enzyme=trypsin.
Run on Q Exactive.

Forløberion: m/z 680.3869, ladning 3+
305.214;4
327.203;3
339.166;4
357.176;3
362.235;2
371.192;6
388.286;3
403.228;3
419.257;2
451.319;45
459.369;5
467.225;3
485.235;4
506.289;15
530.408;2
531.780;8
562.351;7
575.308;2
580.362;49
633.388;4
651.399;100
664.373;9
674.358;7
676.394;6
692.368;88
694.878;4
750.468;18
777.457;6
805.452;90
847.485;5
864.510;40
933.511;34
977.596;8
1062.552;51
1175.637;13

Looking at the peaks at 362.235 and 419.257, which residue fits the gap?
The interval measures 57.022 and matches glycine (G), residue mass 57.021.

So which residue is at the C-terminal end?
That is lysine (K).

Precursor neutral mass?
M = (m/z − 1.00728) × 3 = 2038.139 Da.

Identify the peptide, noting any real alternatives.
(tmtpro)-GGSWIQEINVAEK(tmtpro) 0.99

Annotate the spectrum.
  305.214 intact tag
  327.203 internal INV
  339.166 internal EIN-H2O
  357.176 internal EIN
  362.235 b1
  371.192 internal IQE
  419.257 b2
  451.319 y1
  485.235 internal QEIN
  506.289 b3
  562.351 y2-H2O
  580.362 y2
  633.388 y3-H2O
  651.399 y3
  664.373 a4
  674.358 b4-H2O
  692.368 b4
  750.468 y4
  777.457 a5
  805.452 b5
  847.485 y5-NH3
  864.510 y5
  933.511 b6
  977.596 y6
  1062.552 b7
  1175.637 b8

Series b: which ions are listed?
b1, b2, b3, b4, b5, b6, b7 and b8.

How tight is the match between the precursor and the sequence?
Compared with the calculated m/z (680.3854), the error amounts to +2.2 ppm.

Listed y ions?
y1, y2, y3, y4, y5 and y6.

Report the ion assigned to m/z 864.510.
m/z 864.510 corresponds to y5, i.e. the last 5 residues (NVAEK), charge 1+.